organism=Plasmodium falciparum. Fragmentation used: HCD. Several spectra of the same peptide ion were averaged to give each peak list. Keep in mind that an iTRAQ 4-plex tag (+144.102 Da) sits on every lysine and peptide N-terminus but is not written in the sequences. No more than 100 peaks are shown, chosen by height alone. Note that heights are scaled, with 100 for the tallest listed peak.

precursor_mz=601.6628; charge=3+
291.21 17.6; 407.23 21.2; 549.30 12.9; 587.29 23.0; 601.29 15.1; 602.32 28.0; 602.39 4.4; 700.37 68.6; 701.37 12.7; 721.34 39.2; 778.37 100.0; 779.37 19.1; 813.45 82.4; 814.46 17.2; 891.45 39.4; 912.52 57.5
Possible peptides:
1. QQGEILVIGGDEEK, probability 0.99
Mods: only the fixed ones
Bond coverage: 8 of 13
Protein match: Eukaryotic translation initiation factor 2 subunit 1 (eIF2alpha, Q8IBH7)
Location: 272-285
Organism: Plasmodium falciparum
Residues whose order the peaks leave open: Q1-E4, G10-D11
Interpreted peaks: 778.37: y(6), 813.45: b(6), 700.37: b(5), 912.52: b(7), 891.45: y(7), 721.34: y(5), 587.29: b(4), 779.37: y(6) M+1, 291.21: y(1), 814.46: b(6) M+1, 549.30: y(3), 701.37: b(5) M+1